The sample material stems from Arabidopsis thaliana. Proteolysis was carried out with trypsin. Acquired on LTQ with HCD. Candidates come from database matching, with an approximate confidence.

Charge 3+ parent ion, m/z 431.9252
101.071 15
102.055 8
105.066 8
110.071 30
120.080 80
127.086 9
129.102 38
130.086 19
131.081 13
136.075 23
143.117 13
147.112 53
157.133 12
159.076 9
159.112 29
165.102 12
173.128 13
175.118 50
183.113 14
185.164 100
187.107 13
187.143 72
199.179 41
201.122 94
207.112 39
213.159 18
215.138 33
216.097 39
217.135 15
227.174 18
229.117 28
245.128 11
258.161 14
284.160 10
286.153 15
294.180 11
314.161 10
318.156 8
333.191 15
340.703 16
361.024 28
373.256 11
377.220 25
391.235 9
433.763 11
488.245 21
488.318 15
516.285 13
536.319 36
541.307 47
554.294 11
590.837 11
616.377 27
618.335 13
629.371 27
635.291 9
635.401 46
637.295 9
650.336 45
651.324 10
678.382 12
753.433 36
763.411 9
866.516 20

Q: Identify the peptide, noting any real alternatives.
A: LVSQLHQSLLR, 0.99

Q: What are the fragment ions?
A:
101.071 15 imm. Q
102.055 8 ?
105.066 8 ?
110.071 30 imm. H
120.080 80 ?
127.086 9 ?
129.102 38 ?
130.086 19 ?
131.081 13 ?
136.075 23 ?
143.117 13 ?
147.112 53 ?
157.133 12 ?
159.076 9 ?
159.112 29 ?
165.102 12 ?
173.128 13 ?
175.118 50 y1
183.113 14 ?
185.164 100 a2
187.107 13 ?
187.143 72 ?
199.179 41 ?
201.122 94 ?
207.112 39 ?
213.159 18 b2
215.138 33 ?
216.097 39 ?
217.135 15 ?
227.174 18 ?
229.117 28 ?
245.128 11 ?
258.161 14 ?
284.160 10 ?
286.153 15 ?
294.180 11 ?
314.161 10 ?
318.156 8 ?
333.191 15 ?
340.703 16 ?
361.024 28 ?
373.256 11 ?
377.220 25 y6++
391.235 9 ?
433.763 11 y7++
488.245 21 ?
488.318 15 y4
516.285 13 ?
536.319 36 ?
541.307 47 y9++
554.294 11 ?
590.837 11 y10++
616.377 27 y5
618.335 13 ?
629.371 27 ?
635.291 9 ?
635.401 46 ?
637.295 9 ?
650.336 45 ?
651.324 10 ?
678.382 12 ?
753.433 36 y6
763.411 9 ?
866.516 20 y7